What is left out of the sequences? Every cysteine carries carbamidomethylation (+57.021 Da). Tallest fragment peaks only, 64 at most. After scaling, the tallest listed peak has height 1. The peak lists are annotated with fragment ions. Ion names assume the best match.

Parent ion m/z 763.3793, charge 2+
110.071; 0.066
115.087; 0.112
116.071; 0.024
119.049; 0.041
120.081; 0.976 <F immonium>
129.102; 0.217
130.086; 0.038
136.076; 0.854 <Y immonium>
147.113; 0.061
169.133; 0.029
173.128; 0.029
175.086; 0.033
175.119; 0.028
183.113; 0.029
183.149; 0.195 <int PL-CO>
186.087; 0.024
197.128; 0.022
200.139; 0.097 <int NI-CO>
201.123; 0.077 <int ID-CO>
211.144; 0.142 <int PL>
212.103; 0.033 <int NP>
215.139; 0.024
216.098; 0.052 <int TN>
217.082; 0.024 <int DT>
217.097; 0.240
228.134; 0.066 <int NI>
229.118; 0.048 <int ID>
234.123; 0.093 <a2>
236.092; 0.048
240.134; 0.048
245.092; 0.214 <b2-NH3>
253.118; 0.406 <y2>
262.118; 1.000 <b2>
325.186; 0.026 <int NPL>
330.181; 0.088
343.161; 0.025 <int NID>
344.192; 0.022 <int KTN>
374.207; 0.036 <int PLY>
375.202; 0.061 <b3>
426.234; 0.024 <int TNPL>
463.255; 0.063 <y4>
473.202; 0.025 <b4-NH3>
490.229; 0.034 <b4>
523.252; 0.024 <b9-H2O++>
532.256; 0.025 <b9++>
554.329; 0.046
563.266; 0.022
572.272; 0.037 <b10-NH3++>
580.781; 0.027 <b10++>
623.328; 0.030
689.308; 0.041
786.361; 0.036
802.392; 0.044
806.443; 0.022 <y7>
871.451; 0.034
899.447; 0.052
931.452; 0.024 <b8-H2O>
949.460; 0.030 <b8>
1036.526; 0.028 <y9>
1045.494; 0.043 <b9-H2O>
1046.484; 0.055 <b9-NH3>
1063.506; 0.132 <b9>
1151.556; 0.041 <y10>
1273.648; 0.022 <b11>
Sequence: FNIDTEKTNPLYA
Confidence: secure
Molecular formula: C69H104N16O23
Calculated mass: 1524.7460 Da
Share of listed intensity explained: 77%
Species: Aliivibrio salmonicida

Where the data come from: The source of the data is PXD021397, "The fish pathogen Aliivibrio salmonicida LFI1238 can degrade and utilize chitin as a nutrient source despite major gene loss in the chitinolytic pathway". The sample was prepared from Aliivibrio salmonicida LFI1238. Sample conditions: strain: LFI1238; medium: minimal medium with 1% beta-chitin as sole carbon source; time: mid-exponential phase. The digesting enzyme was trypsin. Instrument: Q Exactive; fragmentation: HCD.